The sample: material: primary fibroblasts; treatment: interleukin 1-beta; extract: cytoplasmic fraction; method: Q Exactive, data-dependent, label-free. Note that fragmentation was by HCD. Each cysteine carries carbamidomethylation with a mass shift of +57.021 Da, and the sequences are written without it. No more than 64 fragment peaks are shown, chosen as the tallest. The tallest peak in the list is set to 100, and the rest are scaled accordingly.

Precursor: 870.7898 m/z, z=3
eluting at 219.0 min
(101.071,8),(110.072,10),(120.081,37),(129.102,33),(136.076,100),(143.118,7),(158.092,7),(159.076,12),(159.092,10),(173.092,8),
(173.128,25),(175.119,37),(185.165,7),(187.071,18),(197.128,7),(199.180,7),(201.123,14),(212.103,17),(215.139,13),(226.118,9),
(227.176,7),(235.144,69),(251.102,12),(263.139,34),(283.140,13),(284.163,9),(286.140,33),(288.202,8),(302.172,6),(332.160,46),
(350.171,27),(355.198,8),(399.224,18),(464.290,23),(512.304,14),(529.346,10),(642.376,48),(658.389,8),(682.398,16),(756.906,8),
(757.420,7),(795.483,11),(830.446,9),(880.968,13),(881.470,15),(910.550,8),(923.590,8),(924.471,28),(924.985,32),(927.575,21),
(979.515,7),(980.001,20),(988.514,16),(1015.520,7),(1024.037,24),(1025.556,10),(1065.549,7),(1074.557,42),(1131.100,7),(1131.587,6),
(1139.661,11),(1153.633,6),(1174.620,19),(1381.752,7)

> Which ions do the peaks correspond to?
136.076  imm. Y
235.144  a2
642.376  y10++
332.160  b3-H2O
1074.557  y18++
120.081  imm. F
175.119  y1
263.139  b2
350.171  b3
173.128  int SI-CO
1024.037  y17++
464.290  y7++
927.575  y7
980.001  y16-NH3++
1174.620  y20++
988.514  y16++
881.470  y14++ isotope
201.123  int SI
215.139  int IT
880.968  y14++
251.102  int YS
529.346  y4
284.163  int SIT-H2O
830.446  y13++
658.389  y5
288.202  y2
101.071  imm. Q
173.092  int TA
910.550  y7-NH3
756.906  y12++
1065.549  y18-H2O++
197.128  int IT-H2O
1381.752  y11-NH3
158.092  y1-NH3
1131.100  y19++
227.176  int IL
199.180  int IL-CO
1015.520  y17-NH3++
979.515  y16-H2O++
1153.633  y9-NH3
302.172  int SIT

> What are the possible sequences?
{"VYSITAQSTFNDLQDLREQILR": "99%"}

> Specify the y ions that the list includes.
y1, y2, y4, y5, y7, y10, y12, y13, y14, y16, y17, y18, y19 and y20.

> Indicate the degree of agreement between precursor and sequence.
The computed m/z is 870.7889; the error is therefore +1.0 ppm.